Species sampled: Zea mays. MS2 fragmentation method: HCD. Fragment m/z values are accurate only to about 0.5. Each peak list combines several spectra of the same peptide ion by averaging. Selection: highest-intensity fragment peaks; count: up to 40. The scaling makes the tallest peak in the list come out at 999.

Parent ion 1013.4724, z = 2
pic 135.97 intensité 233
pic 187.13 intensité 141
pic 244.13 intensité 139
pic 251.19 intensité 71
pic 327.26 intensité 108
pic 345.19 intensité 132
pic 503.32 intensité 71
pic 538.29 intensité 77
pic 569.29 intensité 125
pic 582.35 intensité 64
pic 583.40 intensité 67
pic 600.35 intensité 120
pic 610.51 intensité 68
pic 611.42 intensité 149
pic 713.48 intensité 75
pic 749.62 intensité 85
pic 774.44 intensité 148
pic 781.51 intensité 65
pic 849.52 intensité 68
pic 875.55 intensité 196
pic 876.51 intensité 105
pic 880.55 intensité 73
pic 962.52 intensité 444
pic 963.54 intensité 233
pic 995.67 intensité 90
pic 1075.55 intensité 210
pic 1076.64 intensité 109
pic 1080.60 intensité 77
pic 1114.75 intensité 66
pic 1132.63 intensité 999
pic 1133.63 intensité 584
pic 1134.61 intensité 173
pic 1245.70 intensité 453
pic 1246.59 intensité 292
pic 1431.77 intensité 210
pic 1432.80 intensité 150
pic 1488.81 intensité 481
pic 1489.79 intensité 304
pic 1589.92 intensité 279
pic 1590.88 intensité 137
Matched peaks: 251.19 is b2; 538.29 is b4; 611.42 is y5; 774.44 is y6; 781.51 is b7; 875.55 is y7; 962.52 is y8; 963.54 is y8 isotope; 1075.55 is y9; 1076.64 is y9 isotope; 1114.75 is y10-H2O; 1132.63 is y10; 1133.63 is y10 isotope; 1245.70 is y11; 1246.59 is y11 isotope; 1431.77 is y13; 1432.80 is y13 isotope; 1488.81 is y14; 1489.79 is y14 isotope; 1589.92 is y15; 1590.88 is y15 isotope
Candidate: YSWTGGEIGLSTYFSMAR [near certain]
Chemical formula: C92H132N22O28S
Monoisotopic mass: 2024.9302 Da
Cleavages seen: 11 of 17
Stretches of unproven order: Y1-S2, G6-E7, F14-R18